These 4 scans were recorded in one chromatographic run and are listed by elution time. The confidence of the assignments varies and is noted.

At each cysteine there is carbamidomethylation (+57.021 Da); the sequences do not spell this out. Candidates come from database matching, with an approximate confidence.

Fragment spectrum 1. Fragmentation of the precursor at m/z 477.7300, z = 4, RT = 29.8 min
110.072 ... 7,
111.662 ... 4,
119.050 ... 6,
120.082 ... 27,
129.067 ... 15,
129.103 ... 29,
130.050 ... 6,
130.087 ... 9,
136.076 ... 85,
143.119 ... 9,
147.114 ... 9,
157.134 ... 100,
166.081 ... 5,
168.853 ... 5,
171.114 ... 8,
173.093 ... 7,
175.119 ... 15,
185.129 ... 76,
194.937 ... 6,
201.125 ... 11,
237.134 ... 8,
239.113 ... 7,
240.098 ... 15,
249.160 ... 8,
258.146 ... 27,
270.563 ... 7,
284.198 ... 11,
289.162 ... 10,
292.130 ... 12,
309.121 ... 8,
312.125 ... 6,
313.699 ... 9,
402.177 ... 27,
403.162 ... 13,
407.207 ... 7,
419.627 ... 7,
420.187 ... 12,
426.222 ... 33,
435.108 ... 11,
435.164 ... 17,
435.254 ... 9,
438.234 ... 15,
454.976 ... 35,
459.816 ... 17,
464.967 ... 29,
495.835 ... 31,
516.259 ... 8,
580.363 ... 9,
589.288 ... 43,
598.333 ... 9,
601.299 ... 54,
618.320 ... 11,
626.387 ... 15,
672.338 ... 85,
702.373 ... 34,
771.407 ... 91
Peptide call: QQYIEQSQ[Deamidated]AEIYHNR (60%); alternatively QQYIEQ[Deamidated]SQAEIYHNR (30%)
Positional isomers that this scan does not fully resolve.
Protein match: Complex I assembly factor TIMMDC1, mitochondrial (TIMMDC1, Q9NPL8) | Location: 102-116 | Observed mass: 1906.891 Da
Peaks accounted for for the first candidate: 136.076 (imm Y) | 589.288 (y4) | 702.373 (y5) | 426.222 (y3) | 402.177 (b3-H2O) | 240.098 (b2-NH3) | 175.119 (y1) | 403.162 (b3-NH3) | 420.187 (b3) | 289.162 (y2) | 110.072 (imm H) | 407.207 (y6-H2O++) | 239.113 (b2-H2O)

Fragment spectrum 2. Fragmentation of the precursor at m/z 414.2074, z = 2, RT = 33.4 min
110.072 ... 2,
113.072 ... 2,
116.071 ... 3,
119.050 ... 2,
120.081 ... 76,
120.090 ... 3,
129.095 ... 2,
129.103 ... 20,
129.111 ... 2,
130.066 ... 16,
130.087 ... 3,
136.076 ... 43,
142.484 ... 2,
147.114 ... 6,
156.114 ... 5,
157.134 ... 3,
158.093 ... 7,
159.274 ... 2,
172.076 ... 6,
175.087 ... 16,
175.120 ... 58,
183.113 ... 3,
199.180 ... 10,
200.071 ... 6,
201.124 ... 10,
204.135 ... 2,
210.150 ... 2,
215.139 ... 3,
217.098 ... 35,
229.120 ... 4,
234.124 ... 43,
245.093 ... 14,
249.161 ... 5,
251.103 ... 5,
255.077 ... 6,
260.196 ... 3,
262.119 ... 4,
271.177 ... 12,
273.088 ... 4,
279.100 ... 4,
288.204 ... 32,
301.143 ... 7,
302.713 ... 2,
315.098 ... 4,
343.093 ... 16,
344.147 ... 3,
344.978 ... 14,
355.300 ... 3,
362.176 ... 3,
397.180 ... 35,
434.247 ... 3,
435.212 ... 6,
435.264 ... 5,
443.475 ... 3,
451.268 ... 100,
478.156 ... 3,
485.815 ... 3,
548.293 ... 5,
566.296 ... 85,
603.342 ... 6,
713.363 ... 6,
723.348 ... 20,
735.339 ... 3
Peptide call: NFDYLR (99%)
Matched intensity: 60% | Protein match: Complex I assembly factor TMEM126B, mitochondrial (TMEM126B, Q8IUX1) | Location: 60-65 | Observed mass: 826.400 Da | Stretches of unproven order: none
Peaks accounted for: 451.268 (y3) | 566.296 (y4) | 120.081 (imm F) | 175.120 (y1) | 234.124 (a2) | 136.076 (imm Y) | 288.204 (y2) | 245.093 (b2-NH3) | 271.177 (y2-NH3) | 158.093 (y1-NH3) | 713.363 (y5) | 251.103 (internal DY-CO) | 279.100 (internal DY) | 262.119 (b2)

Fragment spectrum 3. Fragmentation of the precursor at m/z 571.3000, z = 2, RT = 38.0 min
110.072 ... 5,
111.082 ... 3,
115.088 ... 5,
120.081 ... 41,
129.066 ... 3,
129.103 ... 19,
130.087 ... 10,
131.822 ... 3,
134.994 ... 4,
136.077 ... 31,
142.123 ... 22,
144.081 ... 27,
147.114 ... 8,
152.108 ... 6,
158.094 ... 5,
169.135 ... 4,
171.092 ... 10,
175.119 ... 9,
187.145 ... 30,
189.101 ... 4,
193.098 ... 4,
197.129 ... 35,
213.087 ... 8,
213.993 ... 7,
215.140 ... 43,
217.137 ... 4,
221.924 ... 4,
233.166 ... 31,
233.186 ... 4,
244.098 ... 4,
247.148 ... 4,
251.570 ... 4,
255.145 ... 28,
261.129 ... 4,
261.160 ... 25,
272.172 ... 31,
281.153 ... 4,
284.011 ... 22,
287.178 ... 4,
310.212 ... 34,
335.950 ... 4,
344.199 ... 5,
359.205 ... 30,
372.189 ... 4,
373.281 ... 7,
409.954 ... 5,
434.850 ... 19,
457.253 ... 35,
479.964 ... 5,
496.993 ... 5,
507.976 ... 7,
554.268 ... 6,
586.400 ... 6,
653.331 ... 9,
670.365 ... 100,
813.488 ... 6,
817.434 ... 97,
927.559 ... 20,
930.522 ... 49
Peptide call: [Acetyl]-TATRVNFYK (65%)
Observed mass: 1140.585 Da
Peaks accounted for: 670.365 (y5) | 120.081 (imm F) | 457.253 (y3) | 136.077 (imm Y) | 129.103 (y1-H2O) | 130.087 (y1-NH3) | 653.331 (y5-NH3) | 147.114 (y1) | 554.268 (y4-NH3)

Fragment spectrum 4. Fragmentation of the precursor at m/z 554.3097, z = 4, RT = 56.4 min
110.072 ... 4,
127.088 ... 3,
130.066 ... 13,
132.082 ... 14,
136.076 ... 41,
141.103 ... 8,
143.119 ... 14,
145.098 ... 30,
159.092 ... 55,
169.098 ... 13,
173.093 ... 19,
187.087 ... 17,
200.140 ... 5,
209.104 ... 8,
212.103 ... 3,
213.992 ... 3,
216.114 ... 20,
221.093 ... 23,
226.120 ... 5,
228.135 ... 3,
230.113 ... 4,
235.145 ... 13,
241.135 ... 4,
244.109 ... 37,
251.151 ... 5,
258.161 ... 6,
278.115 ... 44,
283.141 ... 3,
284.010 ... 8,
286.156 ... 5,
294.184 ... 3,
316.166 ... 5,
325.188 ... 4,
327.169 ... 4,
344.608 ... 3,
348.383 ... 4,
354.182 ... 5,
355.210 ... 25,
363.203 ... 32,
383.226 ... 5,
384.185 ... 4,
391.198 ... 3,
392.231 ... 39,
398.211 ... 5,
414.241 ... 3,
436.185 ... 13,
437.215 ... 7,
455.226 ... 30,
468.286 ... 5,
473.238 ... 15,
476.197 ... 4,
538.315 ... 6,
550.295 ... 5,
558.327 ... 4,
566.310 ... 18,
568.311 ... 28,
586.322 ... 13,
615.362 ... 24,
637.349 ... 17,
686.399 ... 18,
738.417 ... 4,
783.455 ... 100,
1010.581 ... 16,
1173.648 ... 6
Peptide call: TAATAGIIGWVYGGIPAFIHAK (90%)
Matched intensity: 78% | Protein match: Complex I assembly factor TIMMDC1, mitochondrial (TIMMDC1, Q9NPL8) | Location: 80-101 | Observed mass: 2213.210 Da | Stretches of unproven order: T1-A2, A3-G6, I8-V11, G13-I15, F18-I19, H20-K22
Peaks accounted for: 783.455 (y7) | 159.092 (imm W) | 278.115 (internal YGG) | 136.076 (imm Y) | 392.231 (y7++) | 244.109 (internal GW) | 145.098 (a2) | 455.226 (b6-H2O) | 568.311 (b7-H2O) | 355.210 (y3) | 615.362 (y5) | 221.093 (internal YG) | 216.114 (internal GW-CO) | 173.093 (b2) | 566.310 (internal PAFIH) | 686.399 (y6) | 637.349 (internal PAFIHA) | 1010.581 (y10) | 473.238 (b6) | 169.098 (internal PA) | 586.322 (b7) | 141.103 (internal PA-CO) | 209.104 (internal HA) | 1173.648 (y11) | 258.161 (internal WV-CO) | 200.140 (y2-H2O) | 226.120 (b3-H2O) | 286.156 (internal WV) | 316.166 (internal PAF) | 251.151 (internal IH) | 110.072 (imm H) | 325.188 (internal GGIP) | 327.169 (b4-H2O) | 738.417 (b9-H2O) | 558.327 (a7) | 230.113 (internal TAG) | 228.135 (internal GGI) | 212.103 (internal TAG-H2O) | 391.198 (internal YGGI)

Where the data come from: In terms of species, the sample is from Homo sapiens. enzyme=trypsin. Fragmentation: HCD.